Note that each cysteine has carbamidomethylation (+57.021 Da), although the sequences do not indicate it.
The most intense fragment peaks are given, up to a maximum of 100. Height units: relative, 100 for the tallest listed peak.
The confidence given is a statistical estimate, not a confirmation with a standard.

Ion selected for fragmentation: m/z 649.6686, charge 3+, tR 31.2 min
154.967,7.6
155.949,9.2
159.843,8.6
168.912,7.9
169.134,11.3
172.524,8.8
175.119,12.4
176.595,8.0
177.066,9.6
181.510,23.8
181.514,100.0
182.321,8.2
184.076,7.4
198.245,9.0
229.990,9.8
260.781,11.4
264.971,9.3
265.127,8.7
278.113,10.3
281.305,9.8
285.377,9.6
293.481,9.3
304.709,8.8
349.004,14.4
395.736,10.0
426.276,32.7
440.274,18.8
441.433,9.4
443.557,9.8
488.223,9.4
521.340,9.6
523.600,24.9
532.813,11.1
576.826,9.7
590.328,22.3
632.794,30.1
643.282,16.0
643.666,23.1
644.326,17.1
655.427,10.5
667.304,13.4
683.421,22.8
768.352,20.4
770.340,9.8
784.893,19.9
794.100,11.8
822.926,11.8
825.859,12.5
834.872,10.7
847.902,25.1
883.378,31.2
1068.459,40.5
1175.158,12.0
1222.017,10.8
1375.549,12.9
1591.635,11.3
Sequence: IRDKVAPVGQDTFSEER, 0.90
Monoisotopic mass: 1945.9858 Da; Mass error: -0.9 ppm; Bond coverage: 6 of 16; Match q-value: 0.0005; Protein: Trichohyalin-plectin-homology domain-containing protein (CHLRE_02g078550v5, A0A2K3E0E3); Measured neutral mass: 1945.984 Da
Fragment assignments: 175.12 y1 | 440.27 b8 2+ | 532.81 b10 2+ | 590.33 b11 2+ | 632.79 y11 2+ | 643.67 prec-H2O 3+ | 655.43 a6 | 667.30 y5 | 683.42 b6 | 768.35 y6 | 883.38 y7 | 1068.46 y9

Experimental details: This one is from Chlamydomonas reinhardtii. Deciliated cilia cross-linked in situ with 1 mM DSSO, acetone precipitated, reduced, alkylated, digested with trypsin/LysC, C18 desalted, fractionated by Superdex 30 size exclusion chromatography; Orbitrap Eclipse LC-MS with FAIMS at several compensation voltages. Sample conditions: strain: CC-4422 (dhc1b-3, mt+); genotype: dhc1b-3 temperature-sensitive dynein-2 heavy chain mutant; material: cilia; treatment: 34 °C for 10 hours, in situ DSSO cross-linking; medium: Tris-acetate-phosphate (TAP); extract: DSSO cross-linked peptides, size exclusion chromatography fraction; fraction: SEC B12. Digested with trypsin. MS used: Orbitrap Eclipse.